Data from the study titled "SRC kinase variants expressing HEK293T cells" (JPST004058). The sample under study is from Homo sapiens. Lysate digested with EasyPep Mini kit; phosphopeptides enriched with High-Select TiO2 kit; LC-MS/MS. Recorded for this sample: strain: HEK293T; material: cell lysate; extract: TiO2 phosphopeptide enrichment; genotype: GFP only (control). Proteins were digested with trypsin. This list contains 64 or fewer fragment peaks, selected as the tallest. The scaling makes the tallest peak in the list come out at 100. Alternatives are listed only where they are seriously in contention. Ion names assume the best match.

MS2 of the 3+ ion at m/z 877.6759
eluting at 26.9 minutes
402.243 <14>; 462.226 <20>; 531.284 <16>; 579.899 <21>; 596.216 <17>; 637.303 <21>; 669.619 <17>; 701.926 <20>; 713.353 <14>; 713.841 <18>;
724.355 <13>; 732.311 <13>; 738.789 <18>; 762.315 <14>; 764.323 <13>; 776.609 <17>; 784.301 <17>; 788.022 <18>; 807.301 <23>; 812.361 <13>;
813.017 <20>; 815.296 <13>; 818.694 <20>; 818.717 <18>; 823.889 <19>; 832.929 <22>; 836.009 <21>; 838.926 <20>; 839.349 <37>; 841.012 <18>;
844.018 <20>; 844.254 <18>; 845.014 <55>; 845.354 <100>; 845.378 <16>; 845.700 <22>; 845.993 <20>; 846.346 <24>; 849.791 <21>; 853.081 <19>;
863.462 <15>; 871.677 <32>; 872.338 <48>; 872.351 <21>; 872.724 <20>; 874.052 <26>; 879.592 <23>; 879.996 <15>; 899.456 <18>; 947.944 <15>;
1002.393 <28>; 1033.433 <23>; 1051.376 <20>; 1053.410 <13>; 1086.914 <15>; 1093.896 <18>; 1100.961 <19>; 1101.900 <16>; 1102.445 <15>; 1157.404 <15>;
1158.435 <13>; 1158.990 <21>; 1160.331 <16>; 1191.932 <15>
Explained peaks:
y(9)²⁺	596.216
y(16)²⁺	1051.376
y(17)²⁺	1101.900
y(18)²⁺	1158.435
b(8)	863.462
b(11)²⁺	637.303
b(16)²⁺	1002.393
b(13)-H3PO4²⁺	762.315
precursor-H3PO4³⁺	845.014
precursor-H2O³⁺	871.677
precursor-H3PO4³⁺ 13C	845.354
Best match: DSLITPHVSRS[Phospho]S[Phospho]T[Phospho]PRES[Phospho]PC[Carbamidomethyl]GK - 0.15; else DSLITPHVS[Phospho]RSS[Phospho]T[Phospho]PRES[Phospho]PC[Carbamidomethyl]GK - 0.10; else DSLIT[Phospho]PHVS[Phospho]RSST[Phospho]PRES[Phospho]PC[Carbamidomethyl]GK - 0.10; else DSLITPHVS[Phospho]RS[Phospho]ST[Phospho]PRES[Phospho]PC[Carbamidomethyl]GK - 0.10; else something else - 0.55
The site of the modification is ambiguous.
Observed mass: 2630.006 Da